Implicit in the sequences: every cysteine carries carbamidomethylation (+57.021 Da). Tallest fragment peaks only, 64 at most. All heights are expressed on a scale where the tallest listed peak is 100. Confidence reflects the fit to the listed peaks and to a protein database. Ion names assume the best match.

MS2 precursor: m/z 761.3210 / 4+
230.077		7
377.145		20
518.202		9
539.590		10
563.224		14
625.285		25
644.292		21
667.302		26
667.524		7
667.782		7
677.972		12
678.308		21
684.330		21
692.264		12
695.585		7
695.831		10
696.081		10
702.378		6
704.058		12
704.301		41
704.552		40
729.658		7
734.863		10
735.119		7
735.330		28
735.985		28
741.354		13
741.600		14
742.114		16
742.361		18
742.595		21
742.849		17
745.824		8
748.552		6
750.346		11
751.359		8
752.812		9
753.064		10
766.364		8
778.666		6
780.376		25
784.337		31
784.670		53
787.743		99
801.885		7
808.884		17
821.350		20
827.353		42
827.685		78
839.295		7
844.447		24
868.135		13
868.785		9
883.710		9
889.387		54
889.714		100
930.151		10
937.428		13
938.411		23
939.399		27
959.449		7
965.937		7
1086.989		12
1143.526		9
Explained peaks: 780.376 [y13++]; 808.884 [y14++]; 539.590 [y14+++]; 937.428 [y16++]; 625.285 [y16+++]; 965.937 [y17++]; 644.292 [y17+++]; 677.972 [y18+++]; 735.330 [y20+++]; 784.337 [y21+++]; 827.353 [y22+++]; 889.387 [y23+++]; 938.411 [y24+++]; 230.077 [b2]; 377.145 [b3]; 563.224 [b4]; 692.264 [b5]; 839.295 [b6]; 678.308 [y18+++ 13C]; 784.670 [y21+++ 13C]; 827.685 [y22+++ 13C]
Candidate: DNFWEM(ox)GDTGPCGPCSEIHYDRIGGR
Assignment confidence: highly likely, 90%
Elemental formula: C127H184N38O44S3; Theoretical neutral mass: 3041.2491 Da; Precursor error: +1.9 ppm; Cleavages seen: 10 of 25; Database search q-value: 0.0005; Measured neutral mass: 3041.255 Da; Residues the ladder does not order: D1-N2, G7-D8, P11-C12, P14-R26

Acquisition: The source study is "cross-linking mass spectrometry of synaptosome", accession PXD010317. The sample was prepared from Mus musculus. Synaptosomes/microsomes isolated by sucrose-gradient centrifugation, cross-linked with 1 mM DSSO, reduced, alkylated, Lys-C/trypsin digested, SCX fractionated; C18 reversed-phase LC on Orbitrap with CID-MS2-MS3-ETD-MS2 acquisition. Conditions of this sample: run type: fraction series; strain: C57BL/6; material: hippocampus; extract: synaptosome fraction; treatment: DSSO cross-linking; fraction: SCX fraction 17. The proteins had been digested by trypsin. Spectra from LTQ Orbitrap Elite, fragmentation method CID.